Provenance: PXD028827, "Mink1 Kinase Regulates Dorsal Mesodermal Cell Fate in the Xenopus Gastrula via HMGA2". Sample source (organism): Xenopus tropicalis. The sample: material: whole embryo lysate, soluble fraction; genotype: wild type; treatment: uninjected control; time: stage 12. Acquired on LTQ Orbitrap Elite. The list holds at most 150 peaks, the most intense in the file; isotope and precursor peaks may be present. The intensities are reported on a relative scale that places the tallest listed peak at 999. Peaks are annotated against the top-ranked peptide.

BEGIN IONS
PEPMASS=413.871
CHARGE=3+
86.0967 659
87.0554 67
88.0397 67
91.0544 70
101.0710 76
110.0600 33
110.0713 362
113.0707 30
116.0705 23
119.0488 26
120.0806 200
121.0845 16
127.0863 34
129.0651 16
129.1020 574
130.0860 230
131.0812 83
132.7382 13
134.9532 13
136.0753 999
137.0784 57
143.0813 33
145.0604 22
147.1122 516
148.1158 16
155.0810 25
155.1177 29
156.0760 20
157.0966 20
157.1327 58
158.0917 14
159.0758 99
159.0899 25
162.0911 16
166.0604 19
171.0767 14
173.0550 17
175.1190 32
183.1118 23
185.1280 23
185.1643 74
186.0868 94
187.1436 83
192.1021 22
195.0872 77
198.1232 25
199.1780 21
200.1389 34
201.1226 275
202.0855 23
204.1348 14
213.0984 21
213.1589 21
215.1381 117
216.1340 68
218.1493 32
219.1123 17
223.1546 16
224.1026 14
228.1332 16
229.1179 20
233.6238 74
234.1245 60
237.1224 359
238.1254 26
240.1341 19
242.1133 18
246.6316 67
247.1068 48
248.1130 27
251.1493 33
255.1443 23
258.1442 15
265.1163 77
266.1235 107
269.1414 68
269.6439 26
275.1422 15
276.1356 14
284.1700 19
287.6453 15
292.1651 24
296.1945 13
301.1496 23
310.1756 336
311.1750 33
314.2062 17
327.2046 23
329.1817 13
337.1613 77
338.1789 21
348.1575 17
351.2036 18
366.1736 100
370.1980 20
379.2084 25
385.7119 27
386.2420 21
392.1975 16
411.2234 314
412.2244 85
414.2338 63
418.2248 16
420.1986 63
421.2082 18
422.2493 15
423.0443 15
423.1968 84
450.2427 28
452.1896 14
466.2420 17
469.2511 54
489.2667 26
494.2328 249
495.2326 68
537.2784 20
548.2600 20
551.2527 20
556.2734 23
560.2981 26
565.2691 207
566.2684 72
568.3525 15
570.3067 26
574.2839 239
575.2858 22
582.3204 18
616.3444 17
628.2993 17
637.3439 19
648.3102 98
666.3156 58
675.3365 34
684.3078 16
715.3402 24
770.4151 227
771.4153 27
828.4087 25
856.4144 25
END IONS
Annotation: y1 +K at 147.1122 | y2 +Y at 310.1756 | y3 +T at 411.2234 | y4 +Y at 574.2839 | y4^2 at 287.6453 | y5 +T at 675.3365 | b2 +N[Deamidated]I at 229.1179 | b3 +H at 366.1736 | b4 +G at 423.1968 | b5 +A at 494.2328 | b6 +A at 565.2691 | b7 +T at 666.3156 | y1-H2O at 129.1020 | y1-NH3 at 130.0860 | y2-H2O at 292.1651 | y4-H2O at 556.2734 | y8-H2O at 856.4144 | b7-H2O at 648.3102 | a1 at 88.0397 | a2 at 201.1226 | a5 at 466.2420 | a6 at 537.2784 | internal-GA-CO at 101.0710 | internal-GA at 129.0651 | internal-AA at 143.0813 | internal-HG at 195.0872 | internal-IH-CO at 223.1546 | internal-TY-CO at 237.1224 | internal-TY-H2O at 247.1068 | internal-IH at 251.1493 | internal-TY at 265.1163 | internal-HGA at 266.1235 | internal-GAAT at 301.1496 | internal-HGAA at 337.1613 | internal-IHGA at 379.2084 | Imm-L/I at 86.0967 | Imm-H at 110.0713 | Imm-Y at 136.0753 | Imm-Y M+1 at 137.0784 | y1 M+1 at 148.1158 | internal-TY-CO M+1 at 238.1254 | y2 M+1 at 311.1750 | y3 M+1 at 412.2244 | b5 M+1 at 495.2326 | b6 M+1 at 566.2684 | y4 M+1 at 575.2858
Likeliest peptide: N[Deamidated]IHGAATYTYK - 99%
Modified residues: deamidation on N1; Molecular formula: C56H82N14O18; Calculated mass: 1238.5932 Da